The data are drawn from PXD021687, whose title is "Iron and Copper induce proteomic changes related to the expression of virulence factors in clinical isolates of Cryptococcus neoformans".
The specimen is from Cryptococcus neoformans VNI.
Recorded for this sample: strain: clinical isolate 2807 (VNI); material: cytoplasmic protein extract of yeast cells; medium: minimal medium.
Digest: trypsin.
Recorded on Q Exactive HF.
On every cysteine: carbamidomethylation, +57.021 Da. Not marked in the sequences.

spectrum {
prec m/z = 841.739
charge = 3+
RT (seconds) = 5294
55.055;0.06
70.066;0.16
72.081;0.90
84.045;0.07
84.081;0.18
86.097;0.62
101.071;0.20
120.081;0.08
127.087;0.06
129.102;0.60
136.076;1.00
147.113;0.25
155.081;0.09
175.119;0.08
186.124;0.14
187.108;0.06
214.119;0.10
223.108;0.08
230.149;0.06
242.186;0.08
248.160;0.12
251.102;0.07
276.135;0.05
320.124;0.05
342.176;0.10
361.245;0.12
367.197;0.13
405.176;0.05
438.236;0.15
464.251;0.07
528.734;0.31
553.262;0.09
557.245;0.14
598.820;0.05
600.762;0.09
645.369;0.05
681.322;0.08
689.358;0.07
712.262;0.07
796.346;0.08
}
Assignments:
147.113 y1 +K
367.197 y3 +GY
438.236 y4 +A
553.262 y5 +D
681.322 y6 +Q
796.346 y7 +D
528.734 y9++ +PY
557.245 y10++ +G
600.762 y11++ +S
242.186 b2 +IK
645.369 b5 +QFQ
129.102 y1-H2O
127.087 int. GP-CO
155.081 int. GP
187.108 int. VS
223.108 int. SY-CO
251.102 int. SY
276.135 int. QF
405.176 int. FQE
70.066 imm. P
72.081 imm. V
84.045 imm. E-H2O
84.081 imm. K-NH3
86.097 imm. L/I
101.071 imm. Q
120.081 imm. F
136.076 imm. Y
Proposed sequence: IKQFQELSSYVSGPYDQDAGYK
Conf.: 99%
Could also be: none
Elemental formula: C114H167N27O38
Explained intensity: 84%
Bonds covered: 11 of 21
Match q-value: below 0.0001
Source protein: Glucose-6-phosphate 1-dehydrogenase (CNAG_03245, J9VSV4)
Species: Cryptococcus neoformans